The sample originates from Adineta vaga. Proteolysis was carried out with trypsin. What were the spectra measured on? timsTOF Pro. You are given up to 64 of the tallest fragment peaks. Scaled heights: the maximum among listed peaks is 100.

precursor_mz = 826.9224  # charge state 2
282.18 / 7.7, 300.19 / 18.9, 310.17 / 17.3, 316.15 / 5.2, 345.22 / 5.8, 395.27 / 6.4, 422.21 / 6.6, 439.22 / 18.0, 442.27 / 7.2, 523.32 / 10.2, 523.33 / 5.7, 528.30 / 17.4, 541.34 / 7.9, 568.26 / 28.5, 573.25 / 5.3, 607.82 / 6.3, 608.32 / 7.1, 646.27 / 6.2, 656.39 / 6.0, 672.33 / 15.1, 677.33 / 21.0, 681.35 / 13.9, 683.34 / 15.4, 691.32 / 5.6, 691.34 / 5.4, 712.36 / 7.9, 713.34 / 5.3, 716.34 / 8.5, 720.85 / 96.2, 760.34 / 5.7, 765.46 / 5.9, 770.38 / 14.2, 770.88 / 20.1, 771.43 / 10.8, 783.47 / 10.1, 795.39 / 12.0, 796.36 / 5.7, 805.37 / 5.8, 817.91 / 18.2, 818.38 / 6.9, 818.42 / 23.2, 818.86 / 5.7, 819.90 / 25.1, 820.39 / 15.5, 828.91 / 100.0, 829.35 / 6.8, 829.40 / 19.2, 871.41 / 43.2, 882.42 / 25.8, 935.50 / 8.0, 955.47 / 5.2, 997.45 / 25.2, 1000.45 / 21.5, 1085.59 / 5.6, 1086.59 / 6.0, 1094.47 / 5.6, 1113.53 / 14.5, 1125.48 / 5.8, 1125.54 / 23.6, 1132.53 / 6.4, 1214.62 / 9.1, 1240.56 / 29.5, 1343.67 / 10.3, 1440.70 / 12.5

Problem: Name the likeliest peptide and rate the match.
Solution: LVSIDKDSNIEEYK
Estimated probability: 0.99
Competing matches: nothing close

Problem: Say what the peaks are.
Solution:
ion	m/z
b3-H2O	282.18
b3	300.19
y2	310.17
b4-H2O	395.27
y3	439.22
b5	528.30
y4	568.26
b11^2+	607.82
b6	656.39
b12^2+	672.33
y11^2+	677.33
y5	681.35
y12^2+	720.85
y13^2+	770.38
y13^2+ iso1	770.88
b7	771.43
y6	795.39
parent-H2O^2+	817.91
parent-NH3^2+	818.42
y7	882.42
b9-NH3	955.47
y8	997.45
b10	1085.59
b10 iso1	1086.59
y9	1125.54
b11	1214.62
y10	1240.56
b12	1343.67
y12	1440.70

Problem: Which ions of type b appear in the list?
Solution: b3, b5, b6, b7, b10, b11 and b12.

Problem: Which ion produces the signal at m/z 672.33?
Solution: The signal at m/z 672.33 corresponds to b12^2+, namely the first 12 residues (LVSIDKDSNIEE), charge 2+.

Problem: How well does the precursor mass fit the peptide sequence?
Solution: Referenced to the computed m/z of 826.9225, the error is -0.1 ppm.